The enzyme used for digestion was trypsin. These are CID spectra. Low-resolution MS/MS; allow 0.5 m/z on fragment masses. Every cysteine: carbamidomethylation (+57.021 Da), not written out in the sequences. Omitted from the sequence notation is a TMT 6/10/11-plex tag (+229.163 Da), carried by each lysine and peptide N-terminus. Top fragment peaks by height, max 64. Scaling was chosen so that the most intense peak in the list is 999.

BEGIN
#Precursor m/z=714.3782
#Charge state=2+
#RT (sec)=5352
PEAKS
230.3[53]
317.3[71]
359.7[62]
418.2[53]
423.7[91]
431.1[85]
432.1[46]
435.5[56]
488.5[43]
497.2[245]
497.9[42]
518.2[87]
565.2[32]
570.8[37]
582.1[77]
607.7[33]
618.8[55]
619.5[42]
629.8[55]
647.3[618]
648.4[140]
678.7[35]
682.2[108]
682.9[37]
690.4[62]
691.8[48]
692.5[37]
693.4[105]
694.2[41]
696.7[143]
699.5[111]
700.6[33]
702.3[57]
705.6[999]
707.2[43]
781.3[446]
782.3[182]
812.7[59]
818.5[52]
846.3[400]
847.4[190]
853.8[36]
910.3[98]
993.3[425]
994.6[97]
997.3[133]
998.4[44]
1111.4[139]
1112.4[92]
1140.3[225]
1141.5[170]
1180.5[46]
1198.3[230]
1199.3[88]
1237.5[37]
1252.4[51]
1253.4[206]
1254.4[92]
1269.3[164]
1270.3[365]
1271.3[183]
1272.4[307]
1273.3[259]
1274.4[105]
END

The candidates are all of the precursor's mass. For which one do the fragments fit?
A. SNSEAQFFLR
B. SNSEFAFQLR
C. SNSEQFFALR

SNSEAQFFLR, candidate A.

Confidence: 99%
Peak assignments:
y4: 582.1
y6: 781.3
y7: 910.3
y8: 997.3
y9: 1111.4
b2: 431.1
b3: 518.2
b4: 647.3
b6: 846.3
b7: 993.3
b8: 1140.3
b9: 1253.4
parent-H2O++: 705.6
b4 M+1: 648.4
y6 M+1: 782.3
b6 M+1: 847.4
y8 M+1: 998.4
y9 M+1: 1112.4
b8 M+1: 1141.5
b9 M+1: 1254.4